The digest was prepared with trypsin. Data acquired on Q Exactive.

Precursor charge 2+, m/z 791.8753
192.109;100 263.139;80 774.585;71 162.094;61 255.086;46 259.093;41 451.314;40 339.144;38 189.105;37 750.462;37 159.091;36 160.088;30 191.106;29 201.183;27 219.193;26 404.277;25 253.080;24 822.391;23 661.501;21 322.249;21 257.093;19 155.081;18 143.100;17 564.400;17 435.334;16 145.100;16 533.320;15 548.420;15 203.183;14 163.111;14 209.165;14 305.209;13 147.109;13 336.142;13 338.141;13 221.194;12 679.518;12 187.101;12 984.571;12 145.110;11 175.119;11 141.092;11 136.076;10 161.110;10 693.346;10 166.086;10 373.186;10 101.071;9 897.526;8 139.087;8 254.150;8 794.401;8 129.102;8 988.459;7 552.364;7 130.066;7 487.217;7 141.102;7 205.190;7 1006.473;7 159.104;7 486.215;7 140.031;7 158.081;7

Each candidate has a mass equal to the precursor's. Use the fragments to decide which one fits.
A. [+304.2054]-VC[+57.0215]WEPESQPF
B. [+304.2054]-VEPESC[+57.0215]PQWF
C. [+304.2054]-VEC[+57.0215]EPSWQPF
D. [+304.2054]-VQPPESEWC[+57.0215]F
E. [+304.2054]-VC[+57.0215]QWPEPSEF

C, that is, [+304.2054]-VEC[+57.0215]EPSWQPF. b and y ions that find a matching peak: 3 for A, 4 for B, 7 for C, 2 for D and 2 for E.

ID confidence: 99%
Annotated peaks: 101.07 is Q immonium | 159.09 is W immonium | 166.09 is y1+ | 263.14 is y2+ | 305.21 is whole tag | 373.19 is y3-H2O+ | 404.28 is b1+ | 533.32 is b2+ | 693.35 is b3+ | 794.40 is a4+ | 822.39 is b4+ | 988.46 is b6-H2O+ | 1006.47 is b6+